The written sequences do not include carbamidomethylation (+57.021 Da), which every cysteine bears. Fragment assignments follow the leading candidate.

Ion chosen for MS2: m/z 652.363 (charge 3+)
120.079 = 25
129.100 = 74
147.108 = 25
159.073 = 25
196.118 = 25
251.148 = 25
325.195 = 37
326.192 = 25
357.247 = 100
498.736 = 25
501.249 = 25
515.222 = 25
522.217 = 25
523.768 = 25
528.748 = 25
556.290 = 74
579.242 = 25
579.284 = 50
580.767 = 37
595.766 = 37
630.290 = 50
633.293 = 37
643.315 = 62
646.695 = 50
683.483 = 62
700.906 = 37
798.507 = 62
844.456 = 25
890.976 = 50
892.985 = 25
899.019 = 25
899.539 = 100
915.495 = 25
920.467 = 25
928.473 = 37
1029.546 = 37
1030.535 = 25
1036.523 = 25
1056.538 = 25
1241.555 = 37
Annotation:
357.247 y3
683.483 y6
798.507 y7
899.539 y8
899.019 y15²⁺
159.073 b2
556.290 b5
928.473 b8
1056.538 b9
579.284 b10²⁺
646.695 precursor-NH3³⁺
251.148 internal-LH
501.249 internal-PQFQ
120.079 F immonium
Best candidate: ASFLHPQFQTDVVKPLK, 0.90
Chemical formula: C92H143N23O24; Calculated mass: 1954.0676 Da; Share of listed intensity explained: 44%; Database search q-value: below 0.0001; Neutral mass: 1954.067 Da; Order taken from the database: A1-S2, F3-H5, P6-F8, V12-K14, P15-K17

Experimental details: The digest was prepared with trypsin. Instrument of acquisition: TripleTOF 6600+.